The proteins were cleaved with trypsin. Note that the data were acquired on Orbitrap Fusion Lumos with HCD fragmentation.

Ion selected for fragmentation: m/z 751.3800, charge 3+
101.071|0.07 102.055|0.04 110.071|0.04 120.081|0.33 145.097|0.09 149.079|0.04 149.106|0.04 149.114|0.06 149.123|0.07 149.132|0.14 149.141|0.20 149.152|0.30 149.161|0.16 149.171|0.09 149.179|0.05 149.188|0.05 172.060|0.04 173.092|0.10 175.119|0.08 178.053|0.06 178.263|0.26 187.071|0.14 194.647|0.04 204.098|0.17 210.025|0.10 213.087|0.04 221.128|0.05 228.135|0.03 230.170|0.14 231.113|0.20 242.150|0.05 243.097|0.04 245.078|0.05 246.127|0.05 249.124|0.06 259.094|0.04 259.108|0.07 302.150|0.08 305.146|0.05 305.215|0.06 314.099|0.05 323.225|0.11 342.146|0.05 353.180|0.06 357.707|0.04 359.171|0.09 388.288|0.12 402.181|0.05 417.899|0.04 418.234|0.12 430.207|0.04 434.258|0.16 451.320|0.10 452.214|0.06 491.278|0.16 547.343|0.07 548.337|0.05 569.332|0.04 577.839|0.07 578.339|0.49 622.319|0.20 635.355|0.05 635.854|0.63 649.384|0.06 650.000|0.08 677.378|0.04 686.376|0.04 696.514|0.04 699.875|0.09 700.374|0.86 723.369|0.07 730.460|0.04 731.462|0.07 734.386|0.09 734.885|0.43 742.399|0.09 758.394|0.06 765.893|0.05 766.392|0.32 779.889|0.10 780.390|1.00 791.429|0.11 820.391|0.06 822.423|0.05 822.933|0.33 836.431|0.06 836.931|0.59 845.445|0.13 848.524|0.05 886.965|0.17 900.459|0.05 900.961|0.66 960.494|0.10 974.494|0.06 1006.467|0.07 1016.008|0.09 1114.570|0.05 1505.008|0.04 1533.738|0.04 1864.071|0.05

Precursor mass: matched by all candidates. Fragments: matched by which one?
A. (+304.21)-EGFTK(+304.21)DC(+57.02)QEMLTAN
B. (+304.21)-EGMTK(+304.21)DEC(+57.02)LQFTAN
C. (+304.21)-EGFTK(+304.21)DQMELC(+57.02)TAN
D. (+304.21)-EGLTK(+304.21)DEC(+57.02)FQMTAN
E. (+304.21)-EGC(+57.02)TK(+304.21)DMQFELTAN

Selected: B, (+304.21)-EGMTK(+304.21)DEC(+57.02)LQFTAN.

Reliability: secure
Labelled peaks:
101.071	immonium Q
102.055	immonium E
120.081	immonium F
145.097	internal TA-CO
173.092	internal TA
187.071	y(2)-NH3
204.098	y(2)
221.128	internal FT-CO
231.113	internal FT-H2O
242.150	internal LQ
245.078	internal DE
249.124	internal FT
305.146	y(3)
305.215	tag ion
402.181	internal C(+57.02)LQ
434.258	b(1)
452.214	y(4)
491.278	b(2)
548.337	internal K(+304.21)D
569.332	b(5)-H2O 2+
578.339	b(5) 2+
622.319	b(3)
635.854	b(6) 2+
649.384	internal TK(+304.21)D
677.378	internal K(+304.21)DE
700.374	b(7) 2+
723.369	b(4)
780.390	b(8) 2+
836.931	b(9) 2+
900.961	b(10) 2+
974.494	b(11) 2+
1016.008	b(12)-H2O 2+